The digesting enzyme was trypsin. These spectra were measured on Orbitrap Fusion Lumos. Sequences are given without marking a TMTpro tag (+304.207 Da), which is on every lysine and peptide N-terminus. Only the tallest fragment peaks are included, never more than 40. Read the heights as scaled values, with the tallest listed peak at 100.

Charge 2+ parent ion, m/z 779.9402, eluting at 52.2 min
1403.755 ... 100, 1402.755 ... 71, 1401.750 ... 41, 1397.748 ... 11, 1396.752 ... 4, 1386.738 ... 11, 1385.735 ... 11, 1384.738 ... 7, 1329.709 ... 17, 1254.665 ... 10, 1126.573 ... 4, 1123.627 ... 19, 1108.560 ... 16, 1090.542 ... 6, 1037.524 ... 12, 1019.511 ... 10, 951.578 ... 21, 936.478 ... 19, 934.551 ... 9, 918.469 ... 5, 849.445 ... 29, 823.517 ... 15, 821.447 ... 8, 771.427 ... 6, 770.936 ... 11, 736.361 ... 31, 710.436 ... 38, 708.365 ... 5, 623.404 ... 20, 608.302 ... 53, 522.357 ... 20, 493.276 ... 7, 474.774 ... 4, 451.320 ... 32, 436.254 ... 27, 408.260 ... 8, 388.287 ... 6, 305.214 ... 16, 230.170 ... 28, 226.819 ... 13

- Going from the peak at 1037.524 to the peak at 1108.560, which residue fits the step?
  The two peaks differ by 71.036; this matches alanine (A), residue mass 71.037.

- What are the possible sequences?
  MGDQLSTAK
Confidence: near certain, 99%

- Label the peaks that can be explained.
  608.302 → b3
710.436 → y4
451.320 → y1
736.361 → b4
849.445 → b5
436.254 → b1
951.578 → y6
623.404 → y3
522.357 → y2
936.478 → b6
1123.627 → y8
1108.560 → b8
305.214 → cleaved tag
823.517 → y5
1037.524 → b7
770.936 → precursor-H2O^2
1019.511 → b7-H2O
934.551 → y6-NH3
408.260 → a1
821.447 → a5
493.276 → b2
771.427 → precursor-NH3^2
1090.542 → b8-H2O
918.469 → b6-H2O
708.365 → a4

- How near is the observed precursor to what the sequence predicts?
  From the calculated m/z, 779.9414, an error of -1.5 ppm follows.

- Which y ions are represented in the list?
  y1, y2, y3, y4, y5, y6 and y8.

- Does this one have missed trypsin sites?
  No site was missed.

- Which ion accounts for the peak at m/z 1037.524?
  Ion b7 is the peak at m/z 1037.524: the first 7 residues (MGDQLST), charge 1+.